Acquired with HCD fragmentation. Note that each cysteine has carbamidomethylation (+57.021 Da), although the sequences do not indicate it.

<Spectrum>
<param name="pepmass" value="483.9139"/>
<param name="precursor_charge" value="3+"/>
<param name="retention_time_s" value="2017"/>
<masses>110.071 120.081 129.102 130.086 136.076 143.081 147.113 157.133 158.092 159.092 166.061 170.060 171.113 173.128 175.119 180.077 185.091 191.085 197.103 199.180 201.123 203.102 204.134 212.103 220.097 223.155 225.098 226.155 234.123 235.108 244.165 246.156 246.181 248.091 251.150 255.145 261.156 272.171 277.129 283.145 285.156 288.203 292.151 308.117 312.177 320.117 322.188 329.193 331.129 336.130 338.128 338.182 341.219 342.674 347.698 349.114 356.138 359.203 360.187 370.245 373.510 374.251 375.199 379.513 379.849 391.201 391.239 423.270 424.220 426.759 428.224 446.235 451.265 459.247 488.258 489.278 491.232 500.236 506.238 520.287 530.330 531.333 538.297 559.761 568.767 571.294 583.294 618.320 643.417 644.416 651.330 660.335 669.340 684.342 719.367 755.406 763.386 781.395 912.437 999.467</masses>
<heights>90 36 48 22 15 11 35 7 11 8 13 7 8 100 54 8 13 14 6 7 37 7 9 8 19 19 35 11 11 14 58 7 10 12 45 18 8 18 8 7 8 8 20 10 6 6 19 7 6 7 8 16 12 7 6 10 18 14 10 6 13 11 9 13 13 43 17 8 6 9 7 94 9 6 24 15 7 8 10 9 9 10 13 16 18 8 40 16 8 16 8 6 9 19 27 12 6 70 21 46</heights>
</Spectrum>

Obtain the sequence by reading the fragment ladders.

Precursor at m/z 483.9139 and 3+, hence neutral mass 1448.720 Da.

y ladder (C-terminus first), start = water + proton (19.018):
y1 175.119: +156.101 = R
y2 272.171: +97.052 = P
y3 359.203: +87.032 = S
y4 446.235: +87.032 = S
y5 583.294: +137.059 = H
y6 684.342: +101.048 = T
y7 781.395: +97.053 = P
y8 912.437: +131.042 = M
y9 999.467: +87.030 = S
MH+ exceeds the last y ion by 450.26, corresponding to a gap, left open

b series, read from the N-terminus, starting from a proton (1.007):
b2 201.123: +200.116 = tentatively L/I + S, or T + V, order unknown
b4 451.265: +250.142 = tentatively H + L/I, order unknown
b5 538.297: +87.032 = S
b6 669.340: +131.043 = M

Result: (200.116 Da)(250.142 Da)SMPTHSSPR, incomplete where a mass is shown.

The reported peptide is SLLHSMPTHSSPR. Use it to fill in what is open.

200.116 = SL (calculated 200.116)
250.142 = LH (calculated 250.143)
Whole peptide: calculated 1448.719 Da, measured 1448.720.

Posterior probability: 0.99
Fragment ions: 175.119 is y1; 272.171 is y2; 359.203 is y3; 446.235 is y4; 583.294 is y5; 292.151 is y5^2+; 684.342 is y6; 342.674 is y6^2+; 781.395 is y7; 391.201 is y7^2+; 912.437 is y8; 999.467 is y9; 500.236 is y9^2+; 568.767 is y10^2+; 379.513 is y10^3+; 201.123 is b2; 451.265 is b4; 538.297 is b5; 669.340 is b6; 158.092 is y1-NH3; 255.145 is y2-NH3; 428.224 is y4-H2O; 283.145 is y5-H2O^2+; 763.386 is y7-H2O; 491.232 is y9-H2O^2+; 559.761 is y10-H2O^2+; 520.287 is b5-H2O; 651.330 is b6-H2O; 173.128 is a2; 423.270 is a4; 185.091 is int. SP; 197.103 is int. HS-CO; 223.155 is int. LH-CO; 225.098 is int. HS; 251.150 is int. LH; 338.128 is int. HSM-H2O; 338.182 is int. LHS; 356.138 is int. HSM; 110.071 is Imm-H; 379.849 is y10^3+ iso1